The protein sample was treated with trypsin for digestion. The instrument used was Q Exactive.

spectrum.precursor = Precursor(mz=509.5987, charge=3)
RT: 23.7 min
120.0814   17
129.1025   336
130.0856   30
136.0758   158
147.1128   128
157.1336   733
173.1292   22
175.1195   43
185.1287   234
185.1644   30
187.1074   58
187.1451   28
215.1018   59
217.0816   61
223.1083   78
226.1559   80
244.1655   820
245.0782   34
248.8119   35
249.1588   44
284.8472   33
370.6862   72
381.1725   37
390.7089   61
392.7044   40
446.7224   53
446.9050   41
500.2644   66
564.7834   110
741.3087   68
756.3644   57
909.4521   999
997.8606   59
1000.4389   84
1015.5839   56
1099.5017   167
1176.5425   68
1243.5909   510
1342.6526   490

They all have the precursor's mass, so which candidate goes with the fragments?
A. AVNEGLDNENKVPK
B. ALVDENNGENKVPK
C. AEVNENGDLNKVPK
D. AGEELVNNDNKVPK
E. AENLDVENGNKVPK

B, that is, ALVDENNGENKVPK.

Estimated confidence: firm
Ion assignments: {"129.1025": "y1-H2O", "130.0856": "y1-NH3", "147.1128": "y1", "157.1336": "a2", "185.1287": "b2", "187.1074": "internal VD-CO", "215.1018": "internal VD", "217.0816": "internal DE-CO", "226.1559": "y2-H2O", "244.1655": "y2", "245.0782": "internal DE", "500.2644": "y9(2+)", "564.7834": "y10(2+)", "1243.5909": "y11", "1342.6526": "y12"}